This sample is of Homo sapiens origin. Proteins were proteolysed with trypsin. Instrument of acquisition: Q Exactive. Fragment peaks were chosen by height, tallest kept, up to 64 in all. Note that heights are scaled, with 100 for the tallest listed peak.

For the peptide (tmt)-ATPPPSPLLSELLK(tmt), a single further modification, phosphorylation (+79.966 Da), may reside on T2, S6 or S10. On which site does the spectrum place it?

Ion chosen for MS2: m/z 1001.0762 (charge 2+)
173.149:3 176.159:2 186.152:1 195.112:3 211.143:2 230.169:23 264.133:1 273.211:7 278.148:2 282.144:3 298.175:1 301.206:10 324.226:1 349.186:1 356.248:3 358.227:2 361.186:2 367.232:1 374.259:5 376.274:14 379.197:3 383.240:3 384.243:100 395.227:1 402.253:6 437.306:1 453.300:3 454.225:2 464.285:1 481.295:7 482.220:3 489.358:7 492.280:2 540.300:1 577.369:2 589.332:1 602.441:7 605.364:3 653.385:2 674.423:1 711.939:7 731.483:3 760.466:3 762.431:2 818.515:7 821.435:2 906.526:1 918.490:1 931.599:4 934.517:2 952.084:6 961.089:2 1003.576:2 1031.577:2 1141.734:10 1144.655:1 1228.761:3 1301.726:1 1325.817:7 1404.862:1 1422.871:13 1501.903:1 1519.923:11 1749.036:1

Modified at T2: (tmt)-AT(ph)PPPSPLLSELLK(tmt). T2 fits y10 at 1325.817, y11 at 1422.871 and y12 at 1519.923; the alternative, S6, fails to. For y8 at 1141.734, y11 at 1422.871 and y12 at 1519.923, T2 gives a match and placement on S10 gives none.

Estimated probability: 0.99
Assignments: {"384.243": "b2-H3PO4", "230.169": "intact tag", "376.274": "y1", "1422.871": "y11", "1519.923": "y12", "301.206": "b1", "1141.734": "y8", "489.358": "y2", "1325.817": "y10", "602.441": "y3", "818.515": "y5", "711.939": "y11++", "481.295": "b3-H3PO4", "273.211": "a1", "952.084": "p-H3PO4++", "931.599": "y6", "731.483": "y4", "482.220": "b2", "605.364": "int PPSPLL", "1228.761": "y9", "195.112": "int PP", "282.144": "int PPS", "379.197": "int PPPS", "760.466": "y12++", "211.143": "int PL", "762.431": "b6-H3PO4", "454.225": "a2", "492.280": "int PPSPL", "653.385": "int PLLSEL", "395.227": "int PSPL", "324.226": "int PLL", "540.300": "int PLLSE", "1404.862": "y11-H2O", "1501.903": "y12-H2O", "264.133": "int PPS-H2O", "298.175": "int SPL", "589.332": "int PPPSPL", "1301.726": "b11-H3PO4"}